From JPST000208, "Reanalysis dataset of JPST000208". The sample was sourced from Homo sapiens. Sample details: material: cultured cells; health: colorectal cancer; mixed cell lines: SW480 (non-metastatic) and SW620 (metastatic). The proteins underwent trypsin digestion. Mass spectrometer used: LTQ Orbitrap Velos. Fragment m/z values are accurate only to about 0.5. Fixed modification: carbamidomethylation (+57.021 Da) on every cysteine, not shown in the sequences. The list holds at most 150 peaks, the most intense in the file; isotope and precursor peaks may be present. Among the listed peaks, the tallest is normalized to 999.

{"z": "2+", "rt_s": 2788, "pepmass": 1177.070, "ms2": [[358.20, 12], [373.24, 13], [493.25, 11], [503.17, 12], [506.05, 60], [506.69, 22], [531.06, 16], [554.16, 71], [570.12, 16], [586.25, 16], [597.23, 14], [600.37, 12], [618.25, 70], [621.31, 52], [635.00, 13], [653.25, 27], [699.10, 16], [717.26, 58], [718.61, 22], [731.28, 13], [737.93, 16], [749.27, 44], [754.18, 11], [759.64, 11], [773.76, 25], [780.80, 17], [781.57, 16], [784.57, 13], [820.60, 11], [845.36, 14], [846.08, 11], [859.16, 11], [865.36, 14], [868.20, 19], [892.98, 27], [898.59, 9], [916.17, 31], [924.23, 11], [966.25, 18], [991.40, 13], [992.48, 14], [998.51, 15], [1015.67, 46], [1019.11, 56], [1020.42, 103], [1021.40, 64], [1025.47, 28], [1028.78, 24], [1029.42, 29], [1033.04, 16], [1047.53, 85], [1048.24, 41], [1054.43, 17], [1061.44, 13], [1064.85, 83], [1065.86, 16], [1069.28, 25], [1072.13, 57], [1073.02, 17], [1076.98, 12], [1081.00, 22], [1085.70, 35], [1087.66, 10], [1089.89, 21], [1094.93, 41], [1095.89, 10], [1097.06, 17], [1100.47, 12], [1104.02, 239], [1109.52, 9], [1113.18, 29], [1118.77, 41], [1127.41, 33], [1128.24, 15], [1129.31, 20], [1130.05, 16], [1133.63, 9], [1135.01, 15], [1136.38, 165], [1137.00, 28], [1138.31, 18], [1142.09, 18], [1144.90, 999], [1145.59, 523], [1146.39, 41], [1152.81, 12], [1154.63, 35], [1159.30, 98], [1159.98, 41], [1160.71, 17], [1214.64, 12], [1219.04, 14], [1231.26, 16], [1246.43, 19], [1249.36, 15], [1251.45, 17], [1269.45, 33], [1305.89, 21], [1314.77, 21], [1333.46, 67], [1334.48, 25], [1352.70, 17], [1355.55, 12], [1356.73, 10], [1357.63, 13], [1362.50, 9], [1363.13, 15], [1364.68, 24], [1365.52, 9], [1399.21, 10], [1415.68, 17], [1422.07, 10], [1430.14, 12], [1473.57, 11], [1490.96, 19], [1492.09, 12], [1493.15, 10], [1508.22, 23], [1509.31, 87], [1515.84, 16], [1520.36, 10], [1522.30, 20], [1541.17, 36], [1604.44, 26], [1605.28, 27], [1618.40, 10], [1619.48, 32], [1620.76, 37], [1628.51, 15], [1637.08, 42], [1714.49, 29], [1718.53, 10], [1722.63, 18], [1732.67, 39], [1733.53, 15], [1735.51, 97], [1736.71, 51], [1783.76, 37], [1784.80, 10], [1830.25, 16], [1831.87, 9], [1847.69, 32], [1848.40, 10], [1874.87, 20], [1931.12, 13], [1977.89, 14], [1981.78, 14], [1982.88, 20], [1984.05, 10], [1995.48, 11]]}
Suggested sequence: SHM[Oxidation]MDVQGSTQDSAIKDFVLK (confidence 50%); else SHMM[Oxidation]DVQGSTQDSAIKDFVLK (confidence 50%)
From protein: Protein disulfide-isomerase A4 (PDIA4, P13667); Protein positions: 371-391; Precursor neutral mass: 2352.125 Da
Interpreted peaks, assuming the first: 618.25 b5, 621.31 y5, 717.26 b6, 749.27 y6, 1020.42 y9, 1021.40 y9 13C, 1047.53 b19 2+, 1064.85 y19 2+, 1104.02 b20 2+, 1333.46 b12, 1334.48 b12 13C, 1364.68 y12, 1365.52 y12 13C, 1604.44 b15, 1605.28 b15 13C, 1732.67 b16, 1733.53 b16 13C, 1847.69 b17